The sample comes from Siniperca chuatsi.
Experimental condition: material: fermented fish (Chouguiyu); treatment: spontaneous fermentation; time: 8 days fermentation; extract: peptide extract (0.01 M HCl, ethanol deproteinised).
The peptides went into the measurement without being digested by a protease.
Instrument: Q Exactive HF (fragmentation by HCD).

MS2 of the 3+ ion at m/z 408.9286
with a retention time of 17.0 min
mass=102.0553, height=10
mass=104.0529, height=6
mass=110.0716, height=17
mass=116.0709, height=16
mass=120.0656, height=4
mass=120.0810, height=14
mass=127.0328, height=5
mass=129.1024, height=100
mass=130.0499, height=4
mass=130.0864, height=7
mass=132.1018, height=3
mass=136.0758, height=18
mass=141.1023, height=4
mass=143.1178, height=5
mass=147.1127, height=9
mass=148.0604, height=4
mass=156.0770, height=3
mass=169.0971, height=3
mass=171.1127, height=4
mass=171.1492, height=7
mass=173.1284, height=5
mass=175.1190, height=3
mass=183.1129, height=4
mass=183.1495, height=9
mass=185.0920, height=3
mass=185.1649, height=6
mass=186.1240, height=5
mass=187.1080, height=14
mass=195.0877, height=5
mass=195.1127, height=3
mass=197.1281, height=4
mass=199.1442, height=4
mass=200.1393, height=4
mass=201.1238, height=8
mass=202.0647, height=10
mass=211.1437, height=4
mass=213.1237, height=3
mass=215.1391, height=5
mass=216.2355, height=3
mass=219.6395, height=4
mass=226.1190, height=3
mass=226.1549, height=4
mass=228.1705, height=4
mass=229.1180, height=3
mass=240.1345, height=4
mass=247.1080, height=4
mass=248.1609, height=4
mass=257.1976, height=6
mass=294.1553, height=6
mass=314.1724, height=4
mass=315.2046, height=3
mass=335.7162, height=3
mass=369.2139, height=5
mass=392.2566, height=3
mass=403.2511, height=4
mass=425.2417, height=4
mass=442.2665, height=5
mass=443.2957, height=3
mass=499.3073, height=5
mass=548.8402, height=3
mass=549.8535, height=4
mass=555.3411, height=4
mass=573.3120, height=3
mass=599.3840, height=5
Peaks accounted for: y2 at 187.1080; y3 at 315.2046; y4 at 443.2957; y6 at 599.3840; y7^2+ at 335.7162; y8^2+ at 392.2566; y10^2+ at 499.3073; y11^2+ at 548.8402; b2 at 228.1705; b4 at 442.2665; b5 at 555.3411; y2-H2O at 169.0971; b2-NH3 at 211.1437; b4-NH3 at 425.2417; b4-NH3^2+ at 213.1237; p-NH3^3+ at 403.2511
Possible identities: {"KVVDLAGVKKPA": "99%"}
Modifications: none | Molecular formula: C56H101N15O15 | Monoisotopic mass: 1223.7602 Da | Precursor error: +3.1 ppm | Share of listed intensity explained: 16% | Source protein: Troponin I (B9VJM2) | Measured neutral mass: 1223.764 Da | Order taken from the database: V3-D4, G7-V8, P11-A12